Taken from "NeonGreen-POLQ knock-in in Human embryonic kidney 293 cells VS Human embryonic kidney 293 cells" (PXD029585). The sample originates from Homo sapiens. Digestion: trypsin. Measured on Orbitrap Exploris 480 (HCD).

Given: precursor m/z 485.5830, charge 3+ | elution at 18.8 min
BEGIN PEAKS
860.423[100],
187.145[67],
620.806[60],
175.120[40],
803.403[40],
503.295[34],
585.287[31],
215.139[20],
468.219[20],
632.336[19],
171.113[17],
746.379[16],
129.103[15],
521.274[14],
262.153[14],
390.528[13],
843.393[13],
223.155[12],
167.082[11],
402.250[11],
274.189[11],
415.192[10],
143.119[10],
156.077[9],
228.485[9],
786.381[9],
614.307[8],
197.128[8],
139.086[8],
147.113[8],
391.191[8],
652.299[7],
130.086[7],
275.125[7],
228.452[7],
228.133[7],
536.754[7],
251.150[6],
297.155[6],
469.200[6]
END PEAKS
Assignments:
y1 175.120
y2 262.153
y3 391.191
y9++ 536.754
y10++ 585.287
y10+++ 390.528
y11++ 620.806
b2 215.139
b2-H2O 197.128
a2 187.145
internal APQ 297.155
Top hit: TIAPQNAPRDESR, 0.99
PTMs: none
Molecular formula: C59H99N21O22
Calculated monoisotopic mass: 1453.7274 Da
Explained intensity: 38%
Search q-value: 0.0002
Protein match: Bcl-2-associated transcription factor 1 (BCLAF1, Q9NYF8)
Protein positions: 304-316
Residues whose order the peaks leave open: T1-I2, Q5-D10